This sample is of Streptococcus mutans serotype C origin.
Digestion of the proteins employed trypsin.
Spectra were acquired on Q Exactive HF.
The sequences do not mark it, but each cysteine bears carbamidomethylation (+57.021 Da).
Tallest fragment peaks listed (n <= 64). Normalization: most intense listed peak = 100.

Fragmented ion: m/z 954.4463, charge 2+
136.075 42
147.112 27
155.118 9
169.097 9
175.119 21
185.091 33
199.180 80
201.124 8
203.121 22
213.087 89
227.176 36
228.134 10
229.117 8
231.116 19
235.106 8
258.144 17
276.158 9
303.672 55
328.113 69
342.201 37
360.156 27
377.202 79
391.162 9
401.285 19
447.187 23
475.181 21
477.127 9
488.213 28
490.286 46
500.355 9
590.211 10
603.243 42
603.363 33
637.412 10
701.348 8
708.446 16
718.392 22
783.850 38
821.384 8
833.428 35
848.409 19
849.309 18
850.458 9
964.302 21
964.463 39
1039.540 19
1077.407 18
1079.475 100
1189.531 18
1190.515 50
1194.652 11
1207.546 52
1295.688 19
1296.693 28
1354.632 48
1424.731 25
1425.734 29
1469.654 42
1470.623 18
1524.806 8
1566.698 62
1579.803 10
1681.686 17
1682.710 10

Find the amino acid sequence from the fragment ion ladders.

Precursor neutral mass is 1906.878 Da (m/z 954.4463, charge state 2+).

Start at 19.018 (water plus a proton) and follow the y series from the C-terminus:
y1 147.112: +128.094 = K
y2 276.158: +129.046 = E
y3 377.202: +101.044 = T
y4 490.286: +113.084 = L/I
y5 603.363: +113.077 = L/I
y6 718.392: +115.029 = D
y7 833.428: +115.036 = D
y8 964.463: +131.035 = M
y9 1079.475: +115.012 = D
y10 1207.546: +128.071 = Q
y11 1354.632: +147.086 = F
y12 1469.654: +115.022 = D
y13 1566.698: +97.044 = P
From the final y ion to the whole peptide (MH+): 341.19 = a gap (residues unknown)

b ladder (N-terminus first), start = proton (1.007):
b2 227.176: +226.169 = maybe L/I + L/I
b3 342.201: +115.025 = D
b 701.348: +359.147 = a gap (residues unknown)
b 1190.515: +489.167 = a gap (residues unknown)

What the steps support is <226.169>DPDFQDMDDLLTEK; they leave the rest open. I and L are not distinguished.

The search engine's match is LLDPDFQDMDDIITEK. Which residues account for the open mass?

226.169: LL, 226.168 by calculation
Calculated mass 1906.887 Da; observed 1906.878 Da.

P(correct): 99%
Fragment assignments: {"y1": 147.112, "y2": 276.158, "y3": 377.202, "y4": 490.286, "y5": 603.363, "y6": 718.392, "y7": 833.428, "y8": 964.463, "y9": 1079.475, "y10": 1207.546, "y11": 1354.632, "y12": 1469.654, "y13": 1566.698, "y13^2": 783.850, "b2": 227.176, "b3": 342.201, "b6": 701.348, "b10": 1190.515, "y2-H2O": 258.144, "y10-H2O": 1189.531, "a2": 199.180, "int DP-CO": 185.091, "int LD-CO": 201.124, "int DP": 213.087, "int LD": 229.117, "int DPD": 328.113, "int PDF": 360.156, "int DFQ": 391.162, "int DPDF": 475.181, "int DMDD": 477.127, "int PDFQ": 488.213, "int PDFQD": 603.243}